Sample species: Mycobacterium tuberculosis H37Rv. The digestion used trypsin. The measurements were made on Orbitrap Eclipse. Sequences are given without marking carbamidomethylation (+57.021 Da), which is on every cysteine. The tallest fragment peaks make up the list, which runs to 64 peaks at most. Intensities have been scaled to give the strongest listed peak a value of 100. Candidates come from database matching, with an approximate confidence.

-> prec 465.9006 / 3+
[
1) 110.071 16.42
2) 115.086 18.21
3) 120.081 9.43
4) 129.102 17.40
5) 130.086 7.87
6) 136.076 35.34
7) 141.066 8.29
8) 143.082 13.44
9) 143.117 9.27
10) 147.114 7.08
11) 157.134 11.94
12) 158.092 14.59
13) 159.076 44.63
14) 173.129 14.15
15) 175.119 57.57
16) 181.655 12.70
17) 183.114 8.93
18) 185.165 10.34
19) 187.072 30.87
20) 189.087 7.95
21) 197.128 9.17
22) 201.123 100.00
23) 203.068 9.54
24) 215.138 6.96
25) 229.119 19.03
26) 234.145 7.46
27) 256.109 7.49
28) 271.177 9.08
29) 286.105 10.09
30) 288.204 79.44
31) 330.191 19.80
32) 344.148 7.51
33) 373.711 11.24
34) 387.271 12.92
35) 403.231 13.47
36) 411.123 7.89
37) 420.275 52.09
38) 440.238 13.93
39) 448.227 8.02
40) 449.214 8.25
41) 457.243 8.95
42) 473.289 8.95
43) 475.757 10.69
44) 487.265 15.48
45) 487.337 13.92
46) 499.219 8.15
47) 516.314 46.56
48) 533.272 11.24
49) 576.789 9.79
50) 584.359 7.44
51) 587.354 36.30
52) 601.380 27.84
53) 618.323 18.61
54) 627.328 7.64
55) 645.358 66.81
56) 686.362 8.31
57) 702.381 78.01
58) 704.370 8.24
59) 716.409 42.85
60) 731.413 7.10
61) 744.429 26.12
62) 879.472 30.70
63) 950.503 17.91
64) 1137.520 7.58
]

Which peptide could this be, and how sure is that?
AATSDAYDNALRK
P(correct): 99%

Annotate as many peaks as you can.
{"y1": 147.11, "y4": 487.34, "y5": 601.38, "y6": 716.41, "y7": 879.47, "y7^2": 440.24, "y8": 950.50, "y8^2": 475.76, "y9^2": 533.27, "y10^2": 576.79, "b2": 143.08, "y1-H2O": 129.10, "y1-NH3": 130.09, "y5-NH3": 584.36, "b6-H2O": 499.22, "a2": 115.09, "imm. Y": 136.08}

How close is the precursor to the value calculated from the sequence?
Calculated m/z: 465.9003; error: +0.7 ppm.

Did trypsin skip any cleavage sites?
Missed after R12; count 1.

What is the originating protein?
Thioredoxin-like reductase Rv2466c (Rv2466c, O53193), residues 126 to 138.